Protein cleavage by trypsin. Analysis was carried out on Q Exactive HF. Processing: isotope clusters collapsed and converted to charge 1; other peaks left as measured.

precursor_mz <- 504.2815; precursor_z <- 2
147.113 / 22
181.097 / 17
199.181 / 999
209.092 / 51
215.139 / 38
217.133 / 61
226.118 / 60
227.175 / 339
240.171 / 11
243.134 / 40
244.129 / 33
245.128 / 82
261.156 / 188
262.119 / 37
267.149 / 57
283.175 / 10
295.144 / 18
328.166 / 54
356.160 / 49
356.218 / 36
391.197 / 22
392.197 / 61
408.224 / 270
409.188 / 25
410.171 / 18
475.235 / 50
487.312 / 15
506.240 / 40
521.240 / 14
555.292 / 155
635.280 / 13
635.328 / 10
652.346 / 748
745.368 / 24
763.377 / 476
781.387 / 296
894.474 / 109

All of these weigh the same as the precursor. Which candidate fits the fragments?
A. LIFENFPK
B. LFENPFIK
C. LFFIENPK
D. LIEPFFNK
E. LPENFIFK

(D)

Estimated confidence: high, 99%
Ion assignments: {"y1+": 147.113, "a2+": 199.181, "internal IE-CO": 215.139, "internal PF-CO": 217.133, "b2+": 227.175, "internal IE": 243.134, "y2-NH3+": 244.129, "internal PF": 245.128, "y2+": 261.156, "internal FN": 262.119, "internal FF-CO": 267.149, "internal FF": 295.144, "b3+": 356.218, "y6++": 391.197, "internal PFF": 392.197, "y3+": 408.224, "internal FFN": 409.188, "internal PFFN": 506.240, "internal EPFF": 521.240, "y4+": 555.292, "y5+": 652.346, "y6-H2O+": 763.377, "y6+": 781.387, "y7+": 894.474}